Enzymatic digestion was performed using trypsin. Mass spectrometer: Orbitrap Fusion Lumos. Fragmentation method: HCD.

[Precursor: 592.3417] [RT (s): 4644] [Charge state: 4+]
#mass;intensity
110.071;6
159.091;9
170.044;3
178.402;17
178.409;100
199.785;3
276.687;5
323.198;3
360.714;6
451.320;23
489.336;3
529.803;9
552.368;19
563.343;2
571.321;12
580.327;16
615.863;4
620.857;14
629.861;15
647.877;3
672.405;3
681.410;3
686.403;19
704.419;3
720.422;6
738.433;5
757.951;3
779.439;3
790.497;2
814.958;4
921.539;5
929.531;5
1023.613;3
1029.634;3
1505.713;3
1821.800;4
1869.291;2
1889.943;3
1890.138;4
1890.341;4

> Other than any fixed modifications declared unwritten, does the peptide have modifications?
Yes, the following: a TMTpro tag on the N-terminus and a TMTpro tag on K16.

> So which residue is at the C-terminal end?
Residue: lysine (K).

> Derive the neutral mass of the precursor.
2365.338 Da, the result of (m/z minus 1.00728) times 4.

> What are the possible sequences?
1. [TMTpro]-ALLSTMHTVLWAGETK[TMTpro], probability 99%

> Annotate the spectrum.
110.071 imm H, 159.091 imm W, 276.687 y2++, 360.714 y4-H2O++, 451.320 y1, 489.336 b2, 529.803 b7++, 552.368 y2, 571.321 b8-H2O++, 580.327 b8++, 620.857 b9-H2O++, 629.861 b9++, 681.410 y3, 686.403 b10++, 720.422 y4-H2O, 738.433 y4, 779.439 b11++, 790.497 b5, 814.958 b12++, 921.539 b6

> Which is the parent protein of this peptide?
Auxilin (DNAJC6, O75061), residues 835 to 850.

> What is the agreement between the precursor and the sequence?
m/z (calc) = 592.3404; error = +2.2 ppm.

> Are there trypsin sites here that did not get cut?
No site was missed.

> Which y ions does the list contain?
y1, y2, y3 and y4.